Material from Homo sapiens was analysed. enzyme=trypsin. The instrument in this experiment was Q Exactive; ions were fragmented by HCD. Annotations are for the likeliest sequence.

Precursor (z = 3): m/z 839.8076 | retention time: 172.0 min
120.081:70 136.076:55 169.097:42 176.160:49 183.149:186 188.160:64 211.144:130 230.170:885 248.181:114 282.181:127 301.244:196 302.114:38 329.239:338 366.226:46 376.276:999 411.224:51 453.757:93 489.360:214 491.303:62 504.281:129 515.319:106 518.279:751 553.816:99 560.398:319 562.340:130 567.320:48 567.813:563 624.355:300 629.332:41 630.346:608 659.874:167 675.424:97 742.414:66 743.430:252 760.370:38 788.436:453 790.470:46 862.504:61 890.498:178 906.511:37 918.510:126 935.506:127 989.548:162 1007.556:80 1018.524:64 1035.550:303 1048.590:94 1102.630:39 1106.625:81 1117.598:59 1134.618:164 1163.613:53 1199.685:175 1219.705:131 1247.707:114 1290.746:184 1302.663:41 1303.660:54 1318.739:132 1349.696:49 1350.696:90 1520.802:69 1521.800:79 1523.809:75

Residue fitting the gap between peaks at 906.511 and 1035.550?
Spacing 129.039 -> glutamate (E), residue mass 129.043.

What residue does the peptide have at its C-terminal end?
It is lysine (K).

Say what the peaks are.
376.276 y1 +K(tmt), 489.360 y2 +I, 560.398 y3 +A, 675.424 y4 +D, 918.510 y6 +EN, 989.548 y7 +A, 1102.630 y8 +L, 1199.685 y9 +P, 515.319 b2 +(tmt)-RE, 906.511 b5 +MIF, 453.757 b5++, 1035.550 b6 +E, 518.279 b6++, 1134.618 b7 +V, 567.813 b7++, 1247.707 b8 +L, 624.355 b8++, 1318.739 b9 +A, 659.874 b9++, 629.332 b3-NH3, 742.414 b4-NH3, 1018.524 b6-NH3, 1117.598 b7-NH3, 1007.556 a6, 1106.625 a7, 1219.705 a8, 1290.746 a9, 169.097 internal-AP, 183.149 internal-PL-CO, 211.144 internal-PL, 282.181 internal-LAP, 411.224 internal-PLAE, 120.081 immonium F, 230.170 cleaved tag

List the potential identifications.
(tmt)-REMIFEVLAPLAENDAIK(tmt) (confidence 99%)